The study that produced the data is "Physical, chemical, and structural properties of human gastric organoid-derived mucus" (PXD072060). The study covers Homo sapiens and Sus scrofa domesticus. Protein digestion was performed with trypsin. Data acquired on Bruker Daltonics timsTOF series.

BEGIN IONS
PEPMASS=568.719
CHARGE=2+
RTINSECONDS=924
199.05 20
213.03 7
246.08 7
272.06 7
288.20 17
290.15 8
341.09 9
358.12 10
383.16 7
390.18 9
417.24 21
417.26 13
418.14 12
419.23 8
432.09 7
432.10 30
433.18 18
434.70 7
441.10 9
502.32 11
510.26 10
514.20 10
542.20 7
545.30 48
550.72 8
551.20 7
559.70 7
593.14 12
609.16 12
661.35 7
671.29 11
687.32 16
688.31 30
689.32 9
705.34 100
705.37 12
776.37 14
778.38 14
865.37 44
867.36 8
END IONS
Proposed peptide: C[Carbamidomethyl]Q[Ammonia-loss]C[Carbamidomethyl]C[Carbamidomethyl]QELR - 90%
Modified residues: carbamidomethylation on C1, ammonia loss on Q2, carbamidomethylation on C3 and carbamidomethylation on C4; Formula: C42H69N15O16S3; Calculated mass: 1135.4209 Da; Explained intensity: 53%; Bonds covered: 5 of 7; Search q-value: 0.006
Peak labels: 272.06: b2, 288.20: y2, 417.24: y3, 432.10: b3, 433.18: y6(2+), 545.30: y4, 687.32: y5-H2O, 688.31: y5-NH3, 705.34: y5, 865.37: y6